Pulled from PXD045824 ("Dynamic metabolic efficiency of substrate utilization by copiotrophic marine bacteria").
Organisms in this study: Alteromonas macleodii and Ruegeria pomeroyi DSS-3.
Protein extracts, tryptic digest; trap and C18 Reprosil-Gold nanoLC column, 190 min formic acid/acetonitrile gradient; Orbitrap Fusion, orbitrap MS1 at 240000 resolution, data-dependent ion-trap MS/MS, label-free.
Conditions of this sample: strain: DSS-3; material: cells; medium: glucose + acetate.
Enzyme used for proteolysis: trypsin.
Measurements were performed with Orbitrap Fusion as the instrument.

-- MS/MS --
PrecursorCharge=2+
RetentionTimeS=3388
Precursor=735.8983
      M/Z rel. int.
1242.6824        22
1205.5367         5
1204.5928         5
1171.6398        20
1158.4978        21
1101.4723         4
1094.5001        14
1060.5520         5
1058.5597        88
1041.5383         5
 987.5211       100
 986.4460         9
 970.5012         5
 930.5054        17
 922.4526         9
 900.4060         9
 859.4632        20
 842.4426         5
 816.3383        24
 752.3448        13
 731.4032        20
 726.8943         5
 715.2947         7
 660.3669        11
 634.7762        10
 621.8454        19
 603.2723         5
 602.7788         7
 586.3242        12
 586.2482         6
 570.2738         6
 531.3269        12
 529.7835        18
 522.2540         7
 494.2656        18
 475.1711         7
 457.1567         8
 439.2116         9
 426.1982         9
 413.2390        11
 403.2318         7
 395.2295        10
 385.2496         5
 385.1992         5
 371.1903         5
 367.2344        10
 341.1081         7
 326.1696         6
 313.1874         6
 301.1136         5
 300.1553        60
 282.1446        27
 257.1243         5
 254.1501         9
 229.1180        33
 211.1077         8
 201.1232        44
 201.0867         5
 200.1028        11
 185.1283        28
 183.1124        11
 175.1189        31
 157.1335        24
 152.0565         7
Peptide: EVALAGAQAEKLDR (0.99)
Modifications: none; Formula: C62H107N19O22; Monoisotopic mass: 1469.7838 Da; Precursor mass error: -1.2 ppm; Share of listed intensity explained: 67%; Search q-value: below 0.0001; From protein: RNA polymerase sigma factor RpoD (rpoD, Q5LSL7); Residues: 99-112; Measured neutral mass: 1469.782 Da; Residues whose order the peaks leave open: E1-V2, L12-D13
Annotated peaks: {"175.1189": "y1", "200.1028": "int. AQ", "201.0867": "int. AE", "201.1232": "a2", "211.1077": "b2-H2O", "229.1180": "b2", "257.1243": "int. GAQ", "282.1446": "b3-H2O", "300.1553": "b3", "395.2295": "b4-H2O", "403.2318": "y3", "413.2390": "b4", "494.2656": "y9++", "529.7835": "y10++", "531.3269": "y4", "586.3242": "y11++", "621.8454": "y12++", "660.3669": "y5", "726.8943": "precursor-H2O++", "731.4032": "y6", "842.4426": "y7-NH3", "859.4632": "y7", "930.5054": "y8", "970.5012": "y9-NH3", "987.5211": "y9", "1041.5383": "y10-NH3", "1058.5597": "y10", "1171.6398": "y11", "1242.6824": "y12"}
Likely co-fragmented peptide: LAQGDGITEM[+15.9949]YEK, charge 2, m/z 735.84; its peaks: b2 185.1283, b3 313.1874, y5 715.2947, y8 986.4460, y9 1101.4723, y10 1158.4978